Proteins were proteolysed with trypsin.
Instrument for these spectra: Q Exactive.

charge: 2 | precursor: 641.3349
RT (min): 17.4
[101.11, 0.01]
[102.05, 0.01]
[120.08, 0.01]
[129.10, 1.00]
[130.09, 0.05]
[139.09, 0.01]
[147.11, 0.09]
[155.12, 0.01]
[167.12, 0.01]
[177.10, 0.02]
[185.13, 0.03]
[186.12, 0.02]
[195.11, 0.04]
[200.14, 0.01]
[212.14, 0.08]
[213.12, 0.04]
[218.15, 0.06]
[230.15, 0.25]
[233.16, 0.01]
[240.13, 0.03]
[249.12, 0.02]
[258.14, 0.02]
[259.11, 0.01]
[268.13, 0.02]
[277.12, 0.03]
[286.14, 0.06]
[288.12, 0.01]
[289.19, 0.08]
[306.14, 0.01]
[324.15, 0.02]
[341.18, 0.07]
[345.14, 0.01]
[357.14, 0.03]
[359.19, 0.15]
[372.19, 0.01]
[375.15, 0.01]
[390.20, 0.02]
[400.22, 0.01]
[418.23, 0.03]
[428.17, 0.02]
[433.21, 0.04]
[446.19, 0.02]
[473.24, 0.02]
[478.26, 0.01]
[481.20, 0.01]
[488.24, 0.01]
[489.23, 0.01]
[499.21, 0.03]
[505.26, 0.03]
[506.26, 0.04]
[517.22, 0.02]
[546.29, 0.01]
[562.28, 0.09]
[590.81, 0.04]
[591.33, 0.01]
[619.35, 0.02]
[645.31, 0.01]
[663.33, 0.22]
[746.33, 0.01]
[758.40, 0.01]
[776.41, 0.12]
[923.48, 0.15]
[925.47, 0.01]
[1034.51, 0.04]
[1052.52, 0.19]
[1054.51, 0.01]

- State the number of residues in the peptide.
  A total of 12 residues.

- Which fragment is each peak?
  * 147.11 = y1 +K
* 218.15 = y2 +A
* 289.19 = y3 +A
* 418.23 = y4 +E
* 505.26 = y5 +S
* 562.28 = y6 +G
* 663.33 = y7 +T
* 776.41 = y8 +I
* 923.48 = y9 +F
* 1052.52 = y10 +E
* 590.81 = y11²⁺ +K
* 230.15 = b2 +TK
* 359.19 = b3 +E
* 506.26 = b4 +F
* 619.35 = b5 +I
* 129.10 = y1-H2O
* 130.09 = y1-NH3
* 200.14 = y2-H2O
* 400.22 = y4-H2O
* 645.31 = y7-H2O
* 758.40 = y8-H2O
* 1034.51 = y10-H2O
* 212.14 = b2-H2O
* 213.12 = b2-NH3
* 341.18 = b3-H2O
* 489.23 = b4-NH3
* 478.26 = a4
* 240.13 = int KE-H2O
* 249.12 = int EF-CO
* 258.14 = int KE
* 259.11 = int EF-H2O
* 277.12 = int EF
* 288.12 = int SEA
* 345.14 = int GSEA
* 372.19 = int EFI-H2O
* 375.15 = int TGSE
* 390.20 = int EFI
* 101.11 = K immonium
* 102.05 = E immonium
* 120.08 = F immonium

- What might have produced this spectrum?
  1) TKEFITGSEAAK | confident